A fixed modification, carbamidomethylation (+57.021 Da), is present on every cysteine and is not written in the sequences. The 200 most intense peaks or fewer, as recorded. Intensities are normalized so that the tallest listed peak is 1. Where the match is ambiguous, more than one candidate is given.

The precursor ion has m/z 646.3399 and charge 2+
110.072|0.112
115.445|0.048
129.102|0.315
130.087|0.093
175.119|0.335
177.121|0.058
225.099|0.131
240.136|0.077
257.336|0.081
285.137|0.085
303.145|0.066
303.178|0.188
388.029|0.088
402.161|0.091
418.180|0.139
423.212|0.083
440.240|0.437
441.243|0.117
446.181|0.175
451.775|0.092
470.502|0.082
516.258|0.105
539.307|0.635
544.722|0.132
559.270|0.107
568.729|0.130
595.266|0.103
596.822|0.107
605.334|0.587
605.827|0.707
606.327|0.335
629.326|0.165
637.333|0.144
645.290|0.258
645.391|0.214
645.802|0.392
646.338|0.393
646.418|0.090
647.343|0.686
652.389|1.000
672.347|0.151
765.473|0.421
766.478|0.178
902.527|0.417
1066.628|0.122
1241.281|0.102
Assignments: 110.072 = immonium H; 175.119 = y1; 225.099 = b2-H2O; 303.178 = y2; 423.212 = y3-NH3; 440.240 = y3; 441.243 = y3 13C; 451.775 = y7²⁺; 539.307 = y4; 637.333 = parent-H2O²⁺; 646.338 = parent²⁺; 652.389 = y5; 765.473 = y6; 766.478 = y6 13C; 902.527 = y7
Ranking: {"QNM(+15.99)HLIVHQR": "confident, 99%"}
Calculated monoisotopic mass: 1290.6615 Da
Precursor error: +2.9 ppm
Explained intensity: 44%
Backbone bonds with an ion: 7 of 9
Species: Homo sapiens
Measured neutral mass: 1290.665 Da
Residues the ladder does not order: Q1-M3

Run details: The sample originates from Homo sapiens. The data were collected using HCD fragmentation.